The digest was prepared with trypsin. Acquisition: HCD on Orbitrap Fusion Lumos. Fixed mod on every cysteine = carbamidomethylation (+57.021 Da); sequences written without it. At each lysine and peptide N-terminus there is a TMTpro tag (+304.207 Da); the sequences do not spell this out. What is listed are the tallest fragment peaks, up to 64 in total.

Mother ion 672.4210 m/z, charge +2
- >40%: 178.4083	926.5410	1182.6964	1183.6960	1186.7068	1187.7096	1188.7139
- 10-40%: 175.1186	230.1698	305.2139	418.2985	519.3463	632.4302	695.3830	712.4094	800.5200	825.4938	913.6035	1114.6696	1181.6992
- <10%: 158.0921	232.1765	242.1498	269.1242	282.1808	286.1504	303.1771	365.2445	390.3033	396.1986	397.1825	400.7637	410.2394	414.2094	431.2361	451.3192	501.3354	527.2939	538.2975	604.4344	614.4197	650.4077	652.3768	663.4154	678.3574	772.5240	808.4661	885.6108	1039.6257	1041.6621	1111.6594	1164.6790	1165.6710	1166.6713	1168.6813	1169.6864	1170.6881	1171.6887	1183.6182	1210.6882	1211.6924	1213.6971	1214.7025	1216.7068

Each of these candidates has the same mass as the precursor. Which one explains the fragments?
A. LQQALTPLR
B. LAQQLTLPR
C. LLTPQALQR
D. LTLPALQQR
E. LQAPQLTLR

D. A count of matched b and y ions gives 3 for A, 3 for B, 7 for C, 12 for D and 3 for E.

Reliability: very high, 99%
Annotated peaks: 175.1186 -> y1; 303.1771 -> y2; 431.2361 -> y3; 712.4094 -> y6; 825.4938 -> y7; 926.5410 -> y8; 418.2985 -> b1; 519.3463 -> b2; 632.4302 -> b3; 800.5200 -> b5; 913.6035 -> b6; 1041.6621 -> b7; 158.0921 -> y1-NH3; 286.1504 -> y2-NH3; 414.2094 -> y3-NH3; 527.2939 -> y4-NH3; 695.3830 -> y6-NH3; 808.4661 -> y7-NH3; 501.3354 -> b2-H2O; 614.4197 -> b3-H2O; 390.3033 -> a1; 604.4344 -> a3; 772.5240 -> a5; 885.6108 -> a6; 663.4154 -> prec-H2O++; 282.1808 -> internal-LPA; 410.2394 -> internal-PALQ; 538.2975 -> internal-PALQQ; 305.2139 -> whole tag